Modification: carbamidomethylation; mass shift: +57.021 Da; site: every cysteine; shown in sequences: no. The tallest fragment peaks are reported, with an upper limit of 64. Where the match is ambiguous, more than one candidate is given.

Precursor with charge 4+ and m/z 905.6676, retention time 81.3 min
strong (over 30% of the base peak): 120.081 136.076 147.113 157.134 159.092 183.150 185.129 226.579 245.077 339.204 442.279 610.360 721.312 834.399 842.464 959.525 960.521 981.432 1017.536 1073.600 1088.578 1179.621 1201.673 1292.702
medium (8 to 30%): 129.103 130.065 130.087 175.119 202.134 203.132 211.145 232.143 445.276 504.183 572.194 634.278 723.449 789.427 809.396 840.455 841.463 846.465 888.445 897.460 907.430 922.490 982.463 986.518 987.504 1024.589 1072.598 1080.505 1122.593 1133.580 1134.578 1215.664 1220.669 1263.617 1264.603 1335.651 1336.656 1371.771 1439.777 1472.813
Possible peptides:
- AIMSNEEFDNLKEELMWEGSSVVM(+15.99)LSSDEQR (prob. 60%)
Neutral mass: 3618.641 Da
Annotation: 175.119 -> y1, 634.278 -> y5, 721.312 -> y6, 834.399 -> y7, 981.432 -> y8, 1080.505 -> y9, 185.129 -> b2, 157.134 -> a2, 120.081 -> imm F, 159.092 -> imm W

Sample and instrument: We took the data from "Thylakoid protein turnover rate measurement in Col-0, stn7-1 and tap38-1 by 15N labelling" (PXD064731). Biological source: Arabidopsis thaliana. The study asks how state transitions affect thylakoid protein turnover in Arabidopsis. In vivo 15N labelling was used to measure turnover rates in wild type Col-0 and in stn7-1 and tap38-1 knockout mutants, which are locked in State I and State II respectively. Only two wild-type runs, at labelling time points T0 and T1, are present here. Sample details: strain: Col-0; genotype: wild type; treatment: 15N metabolic labelling. The peptides result from digestion with trypsin. MS2 spectra: HCD, acquired on Orbitrap Exploris 240.